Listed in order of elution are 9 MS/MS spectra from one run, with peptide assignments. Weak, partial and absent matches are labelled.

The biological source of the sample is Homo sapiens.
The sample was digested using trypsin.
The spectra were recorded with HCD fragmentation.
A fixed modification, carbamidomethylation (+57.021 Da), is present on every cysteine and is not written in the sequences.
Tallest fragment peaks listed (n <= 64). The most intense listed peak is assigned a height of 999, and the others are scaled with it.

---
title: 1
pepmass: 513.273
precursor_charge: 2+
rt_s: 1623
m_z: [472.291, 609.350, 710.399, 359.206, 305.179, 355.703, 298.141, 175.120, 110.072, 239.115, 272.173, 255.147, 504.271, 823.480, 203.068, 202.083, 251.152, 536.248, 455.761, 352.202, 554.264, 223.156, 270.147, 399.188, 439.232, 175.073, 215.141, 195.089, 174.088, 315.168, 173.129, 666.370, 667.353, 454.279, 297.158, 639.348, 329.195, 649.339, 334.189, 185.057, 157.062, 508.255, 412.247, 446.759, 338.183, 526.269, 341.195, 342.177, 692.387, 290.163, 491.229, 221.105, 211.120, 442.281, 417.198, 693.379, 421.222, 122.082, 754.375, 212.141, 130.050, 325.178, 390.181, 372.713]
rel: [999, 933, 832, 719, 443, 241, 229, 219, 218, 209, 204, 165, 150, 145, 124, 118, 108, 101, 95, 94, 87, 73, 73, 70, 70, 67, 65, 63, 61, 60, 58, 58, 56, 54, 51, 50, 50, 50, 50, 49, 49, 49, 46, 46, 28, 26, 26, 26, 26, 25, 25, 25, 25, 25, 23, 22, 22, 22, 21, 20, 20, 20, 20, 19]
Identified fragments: [(175.12, "y1 +R"), (272.17, "y2 +P"), (359.21, "y3 +S"), (472.29, "y4 +I"), (609.35, "y5 +H"), (305.18, "y5(2+)"), (710.40, "y6 +T"), (355.70, "y6(2+)"), (823.48, "y7 +L"), (412.25, "y7(2+)"), (455.76, "y8(2+) +S"), (203.07, "b2 +N(deam)S"), (417.20, "b4 +LT"), (554.26, "b5 +H"), (754.38, "b7 +IS"), (255.15, "y2-NH3"), (341.20, "y3-H2O"), (342.18, "y3-NH3"), (454.28, "y4-H2O"), (692.39, "y6-H2O"), (693.38, "y6-NH3"), (446.76, "y8-H2O(2+)"), (185.06, "b2-H2O"), (298.14, "b3-H2O"), (399.19, "b4-H2O"), (536.25, "b5-H2O"), (649.34, "b6-H2O"), (175.07, "a2"), (526.27, "a5"), (504.27, "precursor-H2O(2+)"), (211.12, "int. TH-CO"), (215.14, "int. LT"), (221.11, "int. TH-H2O"), (223.16, "int. HI-CO"), (239.12, "int. TH"), (251.15, "int. HI"), (334.19, "int. LTH-H2O"), (338.18, "int. HIS"), (352.20, "int. LTH"), (439.23, "int. SLTH"), (110.07, "H immonium")]
Suggested sequence: N(deam)SLTHISPR [99%]
Mods: deamidation on N1
Bonds covered: 8 of 8
Organism: Homo sapiens
Precursor neutral mass: 1024.531 Da

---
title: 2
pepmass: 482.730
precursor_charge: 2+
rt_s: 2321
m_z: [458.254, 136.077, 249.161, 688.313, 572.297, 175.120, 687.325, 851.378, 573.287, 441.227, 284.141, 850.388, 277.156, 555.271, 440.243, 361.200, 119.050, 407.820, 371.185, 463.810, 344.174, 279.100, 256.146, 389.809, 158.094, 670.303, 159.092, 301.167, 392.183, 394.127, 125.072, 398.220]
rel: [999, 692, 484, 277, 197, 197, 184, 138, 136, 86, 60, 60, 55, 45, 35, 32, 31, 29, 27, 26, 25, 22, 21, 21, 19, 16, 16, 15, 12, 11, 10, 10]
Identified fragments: [(175.12, "y1 +R"), (361.20, "y2 +W"), (458.25, "y3 +P"), (573.29, "y4 +N(deam)"), (688.31, "y5 +D"), (851.38, "y6 +Y"), (277.16, "b2 +LY"), (392.18, "b3 +D"), (158.09, "y1-NH3"), (344.17, "y2-NH3"), (440.24, "y3-H2O"), (441.23, "y3-NH3"), (555.27, "y4-H2O"), (670.30, "y5-H2O"), (249.16, "a2"), (256.15, "int. PW-CO"), (279.10, "int. YD"), (284.14, "int. PW"), (394.13, "int. YDN(deam)"), (136.08, "Y immonium"), (159.09, "W immonium")]
Suggested sequence: LYDN(deam)PWR [98%]
Mods: deamidation on N4
Bonds covered: 6 of 6
Organism: Homo sapiens
Precursor neutral mass: 963.445 Da

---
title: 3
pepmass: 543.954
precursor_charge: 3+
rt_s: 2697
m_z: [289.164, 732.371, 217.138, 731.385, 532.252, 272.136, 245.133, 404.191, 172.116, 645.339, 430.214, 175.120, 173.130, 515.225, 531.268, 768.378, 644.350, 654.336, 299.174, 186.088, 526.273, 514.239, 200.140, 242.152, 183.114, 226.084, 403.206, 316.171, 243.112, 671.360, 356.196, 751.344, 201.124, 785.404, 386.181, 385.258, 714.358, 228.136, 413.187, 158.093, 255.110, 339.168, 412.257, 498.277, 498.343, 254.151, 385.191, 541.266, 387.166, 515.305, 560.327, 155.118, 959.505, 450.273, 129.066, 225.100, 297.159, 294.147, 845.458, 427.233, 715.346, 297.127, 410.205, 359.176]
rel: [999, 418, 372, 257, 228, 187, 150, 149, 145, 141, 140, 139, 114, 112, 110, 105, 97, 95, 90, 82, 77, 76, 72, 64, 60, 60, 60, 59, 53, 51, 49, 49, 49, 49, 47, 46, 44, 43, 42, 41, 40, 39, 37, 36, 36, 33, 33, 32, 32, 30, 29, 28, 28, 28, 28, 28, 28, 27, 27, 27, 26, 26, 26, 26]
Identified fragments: [(175.12, "y1 +R"), (289.16, "y2 +N"), (404.19, "y3 +N(deam)"), (532.25, "y4 +Q"), (645.34, "y5 +L"), (732.37, "y6 +S"), (845.46, "y7 +I"), (959.51, "y8 +N"), (245.13, "b2 +ML"), (316.17, "b3 +A"), (430.21, "b4 +N"), (671.36, "b6 +LQ"), (785.40, "b7 +N"), (158.09, "y1-NH3"), (272.14, "y2-NH3"), (386.18, "y3-H2O"), (387.17, "y3-NH3"), (514.24, "y4-H2O"), (515.23, "y4-NH3"), (714.36, "y6-H2O"), (715.35, "y6-NH3"), (413.19, "b4-NH3"), (526.27, "b5-NH3"), (654.34, "b6-NH3"), (768.38, "b7-NH3"), (217.14, "a2"), (173.13, "int. IS-CO"), (183.11, "int. IS-H2O"), (186.09, "int. AN"), (200.14, "int. NL-CO"), (201.12, "int. IS"), (228.14, "int. NL"), (242.15, "int. LQ"), (243.11, "int. QN"), (299.17, "int. LAN"), (356.20, "int. NLQ"), (412.26, "int. LANL"), (427.23, "int. ANLQ")]
Suggested sequence: MLANLQNISLQN(deam)NR [98%]
Mods: deamidation on N12
Bonds covered: 11 of 13
Organism: Homo sapiens
Precursor neutral mass: 1628.840 Da

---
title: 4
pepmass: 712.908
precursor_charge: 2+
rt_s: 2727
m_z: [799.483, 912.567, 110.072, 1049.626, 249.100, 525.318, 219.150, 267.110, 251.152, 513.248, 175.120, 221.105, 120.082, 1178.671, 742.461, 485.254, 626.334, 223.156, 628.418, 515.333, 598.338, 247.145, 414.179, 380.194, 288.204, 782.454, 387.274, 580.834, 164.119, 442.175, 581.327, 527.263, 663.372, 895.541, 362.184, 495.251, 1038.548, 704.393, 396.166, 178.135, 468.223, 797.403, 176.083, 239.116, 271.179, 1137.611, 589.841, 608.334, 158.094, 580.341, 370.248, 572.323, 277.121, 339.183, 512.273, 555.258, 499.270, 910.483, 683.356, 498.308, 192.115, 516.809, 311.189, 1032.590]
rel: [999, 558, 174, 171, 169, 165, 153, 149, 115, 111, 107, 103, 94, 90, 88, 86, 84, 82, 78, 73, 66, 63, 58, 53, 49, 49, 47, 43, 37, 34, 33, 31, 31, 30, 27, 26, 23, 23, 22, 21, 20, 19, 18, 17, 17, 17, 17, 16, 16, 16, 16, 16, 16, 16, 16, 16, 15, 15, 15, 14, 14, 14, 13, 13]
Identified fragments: [(175.12, "y1 +R"), (288.20, "y2 +L"), (387.27, "y3 +V"), (515.33, "y4 +Q"), (628.42, "y5 +L"), (742.46, "y6 +N"), (799.48, "y7 +G"), (912.57, "y8 +L"), (1049.63, "y9 +H"), (525.32, "y9(2+)"), (1178.67, "y10 +Q(deam)"), (589.84, "y10(2+)"), (663.37, "y11(2+) +F"), (247.15, "b2 +VF"), (513.25, "b4 +Q(deam)H"), (626.33, "b5 +L"), (683.36, "b6 +G"), (797.40, "b7 +N"), (910.48, "b8 +L"), (1038.55, "b9 +Q"), (1137.61, "b10 +V"), (158.09, "y1-NH3"), (271.18, "y2-NH3"), (370.25, "y3-NH3"), (498.31, "y4-NH3"), (782.45, "y7-NH3"), (895.54, "y8-NH3"), (516.81, "y9-NH3(2+)"), (581.33, "y10-NH3(2+)"), (219.15, "a2"), (485.25, "a4"), (598.34, "a5"), (704.39, "precursor-NH3(2+)"), (223.16, "int. HL-CO"), (239.12, "int. Q(deam)H-CO"), (251.15, "int. HL"), (267.11, "int. Q(deam)H"), (277.12, "int. FQ(deam)"), (380.19, "int. Q(deam)HL"), (414.18, "int. FQ(deam)H"), (527.26, "int. FQ(deam)HL"), (110.07, "H immonium"), (120.08, "F immonium")]
Suggested sequence: VFQ(deam)HLGNLQVLR [99%]
Mods: deamidation on Q3
Bonds covered: 11 of 11
Organism: Homo sapiens
Precursor neutral mass: 1423.801 Da

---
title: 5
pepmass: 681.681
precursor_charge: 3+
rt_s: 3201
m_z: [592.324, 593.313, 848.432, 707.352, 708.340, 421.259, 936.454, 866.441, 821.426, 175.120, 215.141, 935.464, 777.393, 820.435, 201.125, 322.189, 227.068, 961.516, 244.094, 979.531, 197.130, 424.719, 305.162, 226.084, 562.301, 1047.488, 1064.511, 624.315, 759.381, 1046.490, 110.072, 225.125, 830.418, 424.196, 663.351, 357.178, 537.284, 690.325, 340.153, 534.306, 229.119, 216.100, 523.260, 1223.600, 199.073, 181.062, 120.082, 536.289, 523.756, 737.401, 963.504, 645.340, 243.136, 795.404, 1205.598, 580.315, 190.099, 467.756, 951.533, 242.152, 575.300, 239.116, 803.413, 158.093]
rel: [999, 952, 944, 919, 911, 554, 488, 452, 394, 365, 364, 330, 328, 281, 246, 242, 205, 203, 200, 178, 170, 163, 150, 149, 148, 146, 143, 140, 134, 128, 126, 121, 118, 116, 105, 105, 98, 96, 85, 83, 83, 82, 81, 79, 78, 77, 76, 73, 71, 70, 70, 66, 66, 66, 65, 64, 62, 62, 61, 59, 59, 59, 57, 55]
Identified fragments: [(175.12, "y1 +R"), (322.19, "y2 +F"), (421.26, "y3 +V"), (536.29, "y4 +N(deam)"), (593.31, "y5 +G"), (708.34, "y6 +D"), (821.43, "y7 +L"), (936.45, "y8 +D"), (1064.51, "y9 +Q"), (243.14, "b2 +EL"), (580.32, "b5 +SLH"), (795.40, "b7 +TN"), (866.44, "b8 +A"), (979.53, "b9 +L"), (158.09, "y1-NH3"), (305.16, "y2-NH3"), (690.33, "y6-H2O"), (803.41, "y7-H2O"), (1046.49, "y9-H2O"), (1047.49, "y9-NH3"), (523.76, "y9-H2O(2+)"), (225.13, "b2-H2O"), (562.30, "b5-H2O"), (663.35, "b6-H2O"), (777.39, "b7-H2O"), (848.43, "b8-H2O"), (424.72, "b8-H2O(2+)"), (961.52, "b9-H2O"), (1205.60, "b11-NH3"), (215.14, "a2"), (951.53, "a9"), (201.13, "int. LS"), (216.10, "int. TN"), (229.12, "int. DL"), (239.12, "int. HT"), (242.15, "int. LQ"), (244.09, "int. QD"), (357.18, "int. LQD"), (424.20, "int. HTNA"), (110.07, "H immonium"), (120.08, "F immonium")]
Suggested sequence: ELSLHTNALQDLDGN(deam)VFR [98%]
Mods: deamidation on N15
Bonds covered: 13 of 17
Organism: Homo sapiens
Precursor neutral mass: 2042.021 Da

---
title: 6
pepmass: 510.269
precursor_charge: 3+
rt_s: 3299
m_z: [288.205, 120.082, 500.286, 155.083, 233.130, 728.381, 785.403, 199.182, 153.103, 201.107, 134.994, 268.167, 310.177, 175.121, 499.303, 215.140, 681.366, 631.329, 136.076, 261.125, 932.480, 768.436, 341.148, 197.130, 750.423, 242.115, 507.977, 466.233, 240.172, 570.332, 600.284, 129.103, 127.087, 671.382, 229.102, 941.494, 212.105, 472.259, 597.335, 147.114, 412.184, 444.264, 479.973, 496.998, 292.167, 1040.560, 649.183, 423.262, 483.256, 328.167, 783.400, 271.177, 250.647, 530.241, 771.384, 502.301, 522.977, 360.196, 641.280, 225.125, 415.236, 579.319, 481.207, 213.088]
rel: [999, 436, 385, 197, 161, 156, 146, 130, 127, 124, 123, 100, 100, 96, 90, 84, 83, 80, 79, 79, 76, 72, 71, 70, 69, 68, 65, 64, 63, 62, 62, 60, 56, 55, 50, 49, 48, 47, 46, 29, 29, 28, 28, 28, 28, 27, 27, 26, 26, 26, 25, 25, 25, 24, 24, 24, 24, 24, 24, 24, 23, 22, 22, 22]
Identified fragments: [(175.12, "y1 +R"), (288.21, "y2 +L"), (500.29, "y4 +PN(deam)"), (250.65, "y4(2+)"), (631.33, "y5 +M"), (728.38, "y6 +P"), (785.40, "y7 +G"), (932.48, "y8 +F"), (597.34, "b6"), (271.18, "y2-NH3"), (483.26, "y4-NH3"), (225.13, "b2-H2O"), (466.23, "b5-H2O"), (579.32, "b6-H2O"), (215.14, "a2"), (127.09, "int. PG-CO"), (155.08, "int. PG"), (201.11, "int. PM-CO"), (213.09, "int. PN(deam)"), (229.10, "int. PM"), (242.12, "int. SPG"), (268.17, "int. PGI"), (415.24, "int. PGIF"), (472.26, "int. PGIFG"), (120.08, "F immonium")]
Suggested sequence: ELSPGIFGPMPN(deam)LR [99%]
Mods: deamidation on N12
Bonds covered: 7 of 13
Organism: Homo sapiens
Precursor neutral mass: 1527.785 Da

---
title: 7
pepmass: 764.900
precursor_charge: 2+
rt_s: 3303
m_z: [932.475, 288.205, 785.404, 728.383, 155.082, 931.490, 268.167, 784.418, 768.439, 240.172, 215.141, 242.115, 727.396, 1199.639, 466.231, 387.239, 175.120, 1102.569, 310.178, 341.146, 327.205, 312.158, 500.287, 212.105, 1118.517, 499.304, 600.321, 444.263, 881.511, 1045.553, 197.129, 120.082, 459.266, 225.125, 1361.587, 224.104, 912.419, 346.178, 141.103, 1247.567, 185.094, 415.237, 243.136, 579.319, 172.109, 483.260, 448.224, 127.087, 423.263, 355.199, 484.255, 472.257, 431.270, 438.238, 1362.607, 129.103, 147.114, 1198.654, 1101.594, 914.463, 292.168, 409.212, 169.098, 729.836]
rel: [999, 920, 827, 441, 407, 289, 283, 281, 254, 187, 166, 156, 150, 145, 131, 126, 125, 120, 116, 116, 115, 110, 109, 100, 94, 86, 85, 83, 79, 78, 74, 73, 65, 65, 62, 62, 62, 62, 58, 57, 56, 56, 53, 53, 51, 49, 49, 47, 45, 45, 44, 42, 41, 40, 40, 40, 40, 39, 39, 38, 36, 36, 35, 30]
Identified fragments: [(175.12, "y1 +R"), (288.21, "y2 +L"), (500.29, "y4 +PN(deam)"), (728.38, "y6 +PM"), (785.40, "y7 +G"), (932.48, "y8 +F"), (1045.55, "y9 +I"), (1199.64, "y11 +PG"), (600.32, "y11(2+)"), (243.14, "b2 +EL"), (483.26, "y4-NH3"), (225.13, "b2-H2O"), (312.16, "b3-H2O"), (409.21, "b4-H2O"), (466.23, "b5-H2O"), (579.32, "b6-H2O"), (215.14, "a2"), (127.09, "int. PG-CO"), (155.08, "int. PG"), (185.09, "int. SP"), (224.10, "int. SPG-H2O"), (242.12, "int. SPG"), (268.17, "int. PGI"), (355.20, "int. LSPG"), (415.24, "int. PGIF"), (472.26, "int. PGIFG"), (120.08, "F immonium")]
Suggested sequence: ELSPGIFGPMPN(deam)LR [99%]
Mods: deamidation on N12
Bonds covered: 9 of 13
Organism: Homo sapiens
Precursor neutral mass: 1527.785 Da

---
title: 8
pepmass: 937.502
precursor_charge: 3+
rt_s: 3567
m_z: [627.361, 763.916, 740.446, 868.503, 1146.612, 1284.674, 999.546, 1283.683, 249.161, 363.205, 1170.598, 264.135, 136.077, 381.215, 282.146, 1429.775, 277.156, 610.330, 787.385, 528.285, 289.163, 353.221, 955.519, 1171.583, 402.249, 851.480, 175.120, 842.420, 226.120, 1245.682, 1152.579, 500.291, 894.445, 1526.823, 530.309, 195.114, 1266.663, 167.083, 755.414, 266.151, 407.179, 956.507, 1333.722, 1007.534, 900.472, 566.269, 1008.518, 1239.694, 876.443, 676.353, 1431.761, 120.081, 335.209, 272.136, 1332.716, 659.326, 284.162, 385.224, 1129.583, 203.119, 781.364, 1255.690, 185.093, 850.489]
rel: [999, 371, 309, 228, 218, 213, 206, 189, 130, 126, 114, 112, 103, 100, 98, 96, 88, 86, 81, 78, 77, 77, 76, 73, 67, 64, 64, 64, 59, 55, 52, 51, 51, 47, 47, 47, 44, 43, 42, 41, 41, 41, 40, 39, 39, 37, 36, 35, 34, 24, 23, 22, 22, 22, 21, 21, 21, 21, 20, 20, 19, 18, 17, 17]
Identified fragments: [(175.12, "y1 +R"), (289.16, "y2 +N"), (402.25, "y3 +L"), (530.31, "y4 +Q"), (627.36, "y5 +P"), (740.45, "y6 +L"), (868.50, "y7 +Q"), (999.55, "y8 +M"), (1146.61, "y9 +F"), (1245.68, "y10 +V"), (1332.72, "y11 +S"), (1429.78, "y12 +P"), (1526.82, "y13 +P"), (763.92, "y13(2+)"), (277.16, "b2 +LY"), (842.42, "b7"), (1170.60, "b10 +ISQ"), (1283.68, "b11 +L"), (272.14, "y2-NH3"), (385.22, "y3-NH3"), (610.33, "y5-NH3"), (851.48, "y7-NH3"), (1129.58, "y9-NH3"), (1152.58, "b10-H2O"), (1266.66, "b11-NH3"), (249.16, "a2"), (1255.69, "a11"), (167.08, "int. PS-H2O"), (185.09, "int. PS"), (195.11, "int. PP"), (226.12, "int. PQ"), (264.14, "int. PPS-H2O"), (266.15, "int. PSV-H2O"), (282.15, "int. PPS"), (284.16, "int. PSV"), (381.22, "int. PPSV"), (407.18, "int. FMQ"), (528.29, "int. PPSVF"), (659.33, "int. PPSVFM"), (120.08, "F immonium"), (136.08, "Y immonium"), (1333.72, "y11 isotope")]
Suggested sequence: LYLSNNHISQLPPSVFMQLPQLNR picked at isotope +1 [90%]
Mods: none
Bonds covered: 16 of 23
Organism: Homo sapiens
Precursor neutral mass: 2809.484 Da (M+1 peak)

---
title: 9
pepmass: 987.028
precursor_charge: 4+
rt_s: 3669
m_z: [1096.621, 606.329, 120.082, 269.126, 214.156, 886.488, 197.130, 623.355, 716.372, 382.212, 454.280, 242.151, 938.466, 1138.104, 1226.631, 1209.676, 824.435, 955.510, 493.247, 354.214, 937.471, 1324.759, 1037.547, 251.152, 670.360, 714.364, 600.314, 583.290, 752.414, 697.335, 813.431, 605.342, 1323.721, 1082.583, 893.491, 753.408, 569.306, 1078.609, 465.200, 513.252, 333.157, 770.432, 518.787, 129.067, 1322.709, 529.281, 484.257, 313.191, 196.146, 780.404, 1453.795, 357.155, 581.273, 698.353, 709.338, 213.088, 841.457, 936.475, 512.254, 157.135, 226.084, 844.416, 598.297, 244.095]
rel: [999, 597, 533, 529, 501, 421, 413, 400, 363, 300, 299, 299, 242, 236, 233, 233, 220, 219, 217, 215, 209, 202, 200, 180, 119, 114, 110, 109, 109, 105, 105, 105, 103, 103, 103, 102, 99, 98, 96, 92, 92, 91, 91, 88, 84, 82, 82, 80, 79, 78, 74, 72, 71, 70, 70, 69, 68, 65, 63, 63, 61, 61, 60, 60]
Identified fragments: [(454.28, "y4"), (569.31, "y5 +D"), (716.37, "y6 +F"), (886.49, "y8 +GI"), (1096.62, "y10 +PL"), (1209.68, "y11 +L"), (605.34, "y11(2+)"), (1323.72, "y12 +N"), (242.15, "b2 +QL"), (623.36, "b6"), (770.43, "b7 +F"), (841.46, "b8 +A"), (955.51, "b9 +N"), (1226.63, "b12 +VN(deam)G"), (698.35, "y6-H2O"), (1078.61, "y10-H2O"), (493.25, "b5-NH3"), (606.33, "b6-NH3"), (752.41, "b7-H2O"), (753.41, "b7-NH3"), (824.44, "b8-NH3"), (937.47, "b9-H2O"), (938.47, "b9-NH3"), (1037.55, "b10-NH3"), (214.16, "a2"), (226.08, "int. EN-H2O"), (244.10, "int. EN"), (251.15, "int. HL"), (269.13, "int. PGN"), (313.19, "int. AIQ"), (333.16, "int. FAN"), (357.16, "int. QNN"), (382.21, "int. LPGN"), (484.26, "int. QLQN"), (513.25, "int. IFDH"), (529.28, "int. PGNIF"), (600.31, "int. PGNIFA"), (120.08, "F immonium")]
Suggested sequence: QLPGNIFANVN(deam)GLMAIQLQNNQLENLPLGIFDHLGK [45%] / QLPGNIFANVNGLMAIQLQNNQLEN(deam)LPLGIFDHLGK [10%] / QLPGNIFANVNGLMAIQLQNN(deam)QLENLPLGIFDHLGK [10%] / QLPGNIFANVNGLMAIQLQN(deam)NQLENLPLGIFDHLGK [10%] / none of these [25%]
Precursor neutral mass: 3944.083 Da